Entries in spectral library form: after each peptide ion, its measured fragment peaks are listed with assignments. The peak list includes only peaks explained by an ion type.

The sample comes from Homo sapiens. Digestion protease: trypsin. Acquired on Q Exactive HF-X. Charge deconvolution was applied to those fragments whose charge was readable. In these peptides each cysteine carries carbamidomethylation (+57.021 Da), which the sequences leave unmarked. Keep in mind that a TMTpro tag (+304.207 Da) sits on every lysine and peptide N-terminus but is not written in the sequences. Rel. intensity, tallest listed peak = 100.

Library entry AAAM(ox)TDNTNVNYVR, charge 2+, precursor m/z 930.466
175.119 65 y1
257.162 11 y2-NH3
274.188 10 y2
305.214 30 cleaved tag
348.257 38 a1
376.252 100 b1
377.183 8 int. VNY
419.295 13 a2
437.252 10 y3
447.289 64 b2
490.332 14 a3
518.327 52 b3
534.268 18 y4-NH3
551.295 17 y4
601.364 17 b4-CH4SO
650.363 13 y5
665.363 10 b4
764.406 33 y6
817.439 29 b6-CH4SO
881.438 10 b6
979.497 82 y8
1032.531 19 b8-CH4SO
1094.523 90 y9
1146.572 8 b9-CH4SO
1178.547 8 y10-NH3
1420.684 73 y13-CH4SO
1668.795 13 b13-NH3
Assignment confidence: firm

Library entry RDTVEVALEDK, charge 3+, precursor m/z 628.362
157.134 7 int. AL-CO
185.129 4 int. AL
305.214 9 cleaved tag
451.321 36 y1
559.317 3 b2-NH3
566.348 32 y2
576.343 12 b2
660.365 7 b3-NH3
677.383 6 y3-H2O
677.392 4 b3
695.391 31 y3
716.884 9 b10^2+
759.433 8 b4-NH3
808.475 16 y4
877.508 24 a5
879.512 12 y5
888.476 18 b5-NH3
905.502 100 b5
976.577 22 a6
978.586 4 y6
1004.572 46 b6
1047.613 29 a7
1058.585 4 b7-NH3
1075.609 74 b7
1160.698 17 a8
1188.694 19 b8
1289.742 8 a9
1317.736 16 b9
1432.761 11 b10
Assignment confidence: firm

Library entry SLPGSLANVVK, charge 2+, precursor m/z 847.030
305.215 40 cleaved tag
364.252 5 a1
392.247 53 b1
451.320 100 y1
477.336 14 a2
487.321 10 b2-H2O
505.331 44 b2
540.279 9 int. PGSLAN
550.389 35 y2
649.457 9 y3
746.438 10 b5
763.502 11 y4
834.535 12 y5
859.522 9 b6
930.560 8 b7
1044.598 14 b8
1143.668 12 b9
1188.725 25 y9
1242.739 7 b10
1693.050 28 parent
Assignment confidence: firm